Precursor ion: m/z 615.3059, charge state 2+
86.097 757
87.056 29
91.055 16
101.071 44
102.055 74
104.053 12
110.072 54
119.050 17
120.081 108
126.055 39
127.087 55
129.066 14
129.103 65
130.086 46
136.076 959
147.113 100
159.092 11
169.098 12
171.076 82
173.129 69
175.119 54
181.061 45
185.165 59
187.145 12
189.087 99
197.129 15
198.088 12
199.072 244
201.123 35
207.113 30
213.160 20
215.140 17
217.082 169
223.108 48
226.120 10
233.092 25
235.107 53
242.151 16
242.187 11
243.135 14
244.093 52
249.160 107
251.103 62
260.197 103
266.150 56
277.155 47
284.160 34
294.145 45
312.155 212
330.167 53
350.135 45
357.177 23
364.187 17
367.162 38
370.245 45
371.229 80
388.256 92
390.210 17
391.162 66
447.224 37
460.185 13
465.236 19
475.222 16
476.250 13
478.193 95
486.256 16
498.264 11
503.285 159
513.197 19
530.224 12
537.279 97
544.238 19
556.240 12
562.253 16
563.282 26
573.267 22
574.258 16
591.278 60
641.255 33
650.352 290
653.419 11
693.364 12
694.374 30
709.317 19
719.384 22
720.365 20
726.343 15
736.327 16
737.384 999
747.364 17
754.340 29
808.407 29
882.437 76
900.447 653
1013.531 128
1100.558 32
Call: ESLYSFDQLK
Est. probability: 0.99
Chemical formula: C56H84N12O19
Precursor error: -0.3 ppm
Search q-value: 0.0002
Residues the ladder does not order: none
Labelled peaks: 147.113 = y1 | 260.197 = y2 | 388.256 = y3 | 503.285 = y4 | 650.352 = y5 | 737.384 = y6 | 900.447 = y7 | 1013.531 = y8 | 1100.558 = y9 | 217.082 = b2 | 330.167 = b3 | 129.103 = y1-H2O | 130.086 = y1-NH3 | 242.187 = y2-H2O | 370.245 = y3-H2O | 371.229 = y3-NH3 | 486.256 = y4-NH3 | 882.437 = y7-H2O | 498.264 = y8-H2O 2+ | 199.072 = b2-H2O | 312.155 = b3-H2O | 475.222 = b4-H2O | 562.253 = b5-H2O | 709.317 = b6-H2O | 102.055 = a1 | 189.087 = a2 | 173.129 = SL-CO internal | 201.123 = SL internal | 207.113 = SF-CO internal | 223.108 = YS-CO internal | 233.092 = YS-H2O internal | 235.107 = SF internal | 242.151 = QL internal | 244.093 = DQ internal | 249.160 = LY-CO internal | 251.103 = YS internal | 277.155 = LY internal | 350.135 = SFD internal | 357.177 = DQL internal | 364.187 = SLY internal | 391.162 = FDQ internal | 478.193 = SFDQ internal | 513.197 = YSFD internal | 86.097 = imm. L/I | 101.071 = imm. Q | 120.081 = imm. F | 136.076 = imm. Y

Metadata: Organism of origin: Enterobacter cloacae. Conditions of this sample: strain: ATCC 23355; material: cell lysate; extract: streptavidin enrichment of click-labelled proteins. The enzyme used for digestion was trypsin. The measurements were made on Q Exactive Plus. Fragment m/z values are singly charged equivalents where a charge could be assigned, and as recorded otherwise.